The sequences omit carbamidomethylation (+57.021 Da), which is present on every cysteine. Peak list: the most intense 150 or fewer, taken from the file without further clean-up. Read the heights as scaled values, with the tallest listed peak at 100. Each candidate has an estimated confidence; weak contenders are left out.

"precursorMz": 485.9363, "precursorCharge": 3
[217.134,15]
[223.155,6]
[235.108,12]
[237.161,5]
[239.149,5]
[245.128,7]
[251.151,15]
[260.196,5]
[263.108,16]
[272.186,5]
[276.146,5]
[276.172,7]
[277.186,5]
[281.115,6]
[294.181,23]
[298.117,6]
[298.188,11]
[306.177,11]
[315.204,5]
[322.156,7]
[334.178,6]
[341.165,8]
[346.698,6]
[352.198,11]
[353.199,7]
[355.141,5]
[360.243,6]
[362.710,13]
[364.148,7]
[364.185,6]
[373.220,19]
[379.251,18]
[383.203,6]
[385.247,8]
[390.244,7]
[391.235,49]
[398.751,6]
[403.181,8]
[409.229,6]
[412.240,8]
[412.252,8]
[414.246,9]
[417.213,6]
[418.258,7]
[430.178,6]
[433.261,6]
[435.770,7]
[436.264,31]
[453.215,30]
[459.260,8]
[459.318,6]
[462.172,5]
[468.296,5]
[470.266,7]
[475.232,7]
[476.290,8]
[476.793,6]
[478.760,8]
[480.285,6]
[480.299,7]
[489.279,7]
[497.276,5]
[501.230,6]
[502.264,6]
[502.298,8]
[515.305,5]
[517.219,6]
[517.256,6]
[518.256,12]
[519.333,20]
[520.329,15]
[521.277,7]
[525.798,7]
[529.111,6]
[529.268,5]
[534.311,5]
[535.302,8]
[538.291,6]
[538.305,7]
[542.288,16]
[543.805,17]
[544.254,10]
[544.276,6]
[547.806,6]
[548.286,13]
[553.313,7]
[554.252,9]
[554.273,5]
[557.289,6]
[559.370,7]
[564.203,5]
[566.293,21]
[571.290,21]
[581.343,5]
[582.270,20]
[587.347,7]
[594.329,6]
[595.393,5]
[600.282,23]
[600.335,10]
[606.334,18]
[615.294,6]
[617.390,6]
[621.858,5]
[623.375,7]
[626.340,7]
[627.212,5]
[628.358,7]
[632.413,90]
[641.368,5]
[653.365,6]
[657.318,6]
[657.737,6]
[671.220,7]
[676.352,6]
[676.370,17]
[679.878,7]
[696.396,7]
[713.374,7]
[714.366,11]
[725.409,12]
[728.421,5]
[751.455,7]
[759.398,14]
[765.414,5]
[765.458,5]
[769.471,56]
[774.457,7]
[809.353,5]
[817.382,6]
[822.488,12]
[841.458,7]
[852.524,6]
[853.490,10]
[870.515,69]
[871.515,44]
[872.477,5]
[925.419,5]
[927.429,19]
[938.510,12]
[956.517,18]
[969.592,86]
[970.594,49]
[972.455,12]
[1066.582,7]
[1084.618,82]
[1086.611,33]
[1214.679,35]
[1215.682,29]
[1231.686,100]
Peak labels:
- int PF-CO, 217.134
- int HI-CO, 223.155
- int PF, 245.128
- int HI, 251.151
- y2-H2O, 276.172
- y2, 294.181
- int THI, 352.198
- y6++, 385.247
- y3, 391.235
- y7++, 435.770
- y8-H2O++, 476.290
- y8-H2O++ M+1, 476.793
- y4-NH3, 502.298
- y4, 519.333
- y5, 632.413
- y6, 769.471
- y7-H2O, 852.524
- y7-NH3, 853.490
- y7, 870.515
- y7 M+1, 871.515
- y8, 969.592
- y8 M+1, 970.594
- y9, 1084.618
- y10-NH3, 1214.679
- y10-NH3 M+1, 1215.682
- y10, 1231.686
Putative IDs: {"(pyro)-QIFDVTHIKPFK": 0.99}
Formula: C71H106N16O17; Calculated monoisotopic mass: 1454.7922 Da; Error: -3.5 ppm; Matched intensity: 44%; Order not fixed by the main ion series: Q1-I2, F11-K12

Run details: Taxon: Adineta vaga. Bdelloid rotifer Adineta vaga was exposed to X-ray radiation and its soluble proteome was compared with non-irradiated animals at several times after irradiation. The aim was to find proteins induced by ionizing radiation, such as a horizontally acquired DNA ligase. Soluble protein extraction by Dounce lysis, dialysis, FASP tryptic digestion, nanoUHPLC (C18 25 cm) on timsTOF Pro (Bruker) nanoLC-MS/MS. Protease used: trypsin. Measured on timsTOF Pro.